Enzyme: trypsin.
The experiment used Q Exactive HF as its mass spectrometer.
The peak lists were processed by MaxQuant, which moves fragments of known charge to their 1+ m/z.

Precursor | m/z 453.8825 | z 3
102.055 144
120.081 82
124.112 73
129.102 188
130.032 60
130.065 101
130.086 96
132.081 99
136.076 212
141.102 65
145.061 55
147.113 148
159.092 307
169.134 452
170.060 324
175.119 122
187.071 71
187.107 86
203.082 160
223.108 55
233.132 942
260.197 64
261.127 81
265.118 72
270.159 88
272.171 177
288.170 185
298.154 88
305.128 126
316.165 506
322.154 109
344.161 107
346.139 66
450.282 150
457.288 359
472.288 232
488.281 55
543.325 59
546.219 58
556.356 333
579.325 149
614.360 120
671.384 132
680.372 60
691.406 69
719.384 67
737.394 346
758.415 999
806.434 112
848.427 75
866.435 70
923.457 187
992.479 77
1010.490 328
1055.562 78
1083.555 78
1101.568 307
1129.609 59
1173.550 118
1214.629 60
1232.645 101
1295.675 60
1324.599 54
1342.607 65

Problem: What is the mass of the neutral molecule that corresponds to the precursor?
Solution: First m/z − 1.00728, then × 3: 1358.626 Da.

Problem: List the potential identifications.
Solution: WYSGEGTEFRK
Posterior probability: 99%

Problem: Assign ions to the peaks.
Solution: {"E immonium": 102.055, "F immonium": 120.081, "y(1)-H2O": 129.102, "y(1)-NH3": 130.086, "Y immonium": 136.076, "y(1)": 147.113, "W immonium": 159.092, "a(2)": 322.154, "y(3)": 450.282, "y(4)": 579.325, "y(5)": 680.372, "y(6)-H2O": 719.384, "y(6)": 737.394, "y(7)-H2O": 848.427, "y(7)": 866.435, "y(8)": 923.457, "y(9)-H2O": 992.479, "y(9)": 1010.490, "y(10)": 1173.550}

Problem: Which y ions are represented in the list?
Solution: y1, y3, y4, y5, y6, y7, y8, y9 and y10.

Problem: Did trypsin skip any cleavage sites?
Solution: Yes, 1; the enzyme did not cut after R10.

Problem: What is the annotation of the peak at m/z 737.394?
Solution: mz=737.394; ion=y(6); description=the last 6 residues (GTEFRK), charge 1+